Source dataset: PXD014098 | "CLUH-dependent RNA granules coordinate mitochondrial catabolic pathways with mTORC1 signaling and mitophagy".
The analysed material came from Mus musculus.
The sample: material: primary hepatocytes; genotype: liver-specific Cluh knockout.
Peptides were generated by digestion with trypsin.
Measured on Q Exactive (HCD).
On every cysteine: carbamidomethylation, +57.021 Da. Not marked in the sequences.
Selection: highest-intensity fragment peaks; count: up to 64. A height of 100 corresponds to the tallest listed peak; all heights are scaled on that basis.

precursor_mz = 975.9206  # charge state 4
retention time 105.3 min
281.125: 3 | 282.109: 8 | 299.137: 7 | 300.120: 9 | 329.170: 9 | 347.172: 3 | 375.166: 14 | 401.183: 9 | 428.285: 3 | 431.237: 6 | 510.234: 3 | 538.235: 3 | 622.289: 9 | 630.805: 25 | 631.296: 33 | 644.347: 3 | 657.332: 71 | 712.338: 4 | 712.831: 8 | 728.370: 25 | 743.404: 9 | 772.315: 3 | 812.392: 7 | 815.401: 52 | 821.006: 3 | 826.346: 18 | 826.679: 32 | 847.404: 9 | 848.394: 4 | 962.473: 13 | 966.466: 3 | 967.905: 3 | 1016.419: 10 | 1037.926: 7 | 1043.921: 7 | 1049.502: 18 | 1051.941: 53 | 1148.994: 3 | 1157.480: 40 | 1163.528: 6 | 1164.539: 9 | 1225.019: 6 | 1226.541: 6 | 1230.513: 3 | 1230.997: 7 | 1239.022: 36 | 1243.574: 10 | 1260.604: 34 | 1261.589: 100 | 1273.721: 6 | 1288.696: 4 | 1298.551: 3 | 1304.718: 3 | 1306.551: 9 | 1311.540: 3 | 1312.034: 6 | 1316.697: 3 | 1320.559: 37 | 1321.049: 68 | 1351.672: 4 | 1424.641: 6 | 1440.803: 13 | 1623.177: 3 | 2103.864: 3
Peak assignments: 431.24 y3 +QQR | 657.33 y5 +PE | 329.17 y5^2 | 728.37 y6 +A | 815.40 y7 +S | 962.47 y8 +F | 1049.50 y9 +S | 1164.54 y10 +N(deam) | 1261.59 y11 +P | 631.30 y11^2 | 1424.64 y12 +Y | 712.83 y12^2 | 847.40 b7 | 1016.42 b18^2 | 1051.94 b19^2 +A | 1157.48 b21^2 +PN | 1239.02 b22^2 +Y | 826.35 b22^3 | 1320.56 b23^2 +Y | 1243.57 y11-18 | 622.29 y11-18^2 | 772.32 b13-17^2 | 1230.51 b22-17^2 | 1311.54 b23-18^2 | 1312.03 b23-17^2 | 282.11 internal PN(deam)S-18 | 300.12 internal PN(deam)S | 375.17 internal PNY | 538.24 internal PNYY | 826.68 b22^3 isotope
Potential peptides:
- VANYQRDGPMCMHDNQGGAPNYYPN(deam)SFSAPEQQR - probable, 90%
Formula: C164H238N50O56S3
Precursor error: +1.5 ppm
Share of listed intensity explained: 70%
Species: Mus musculus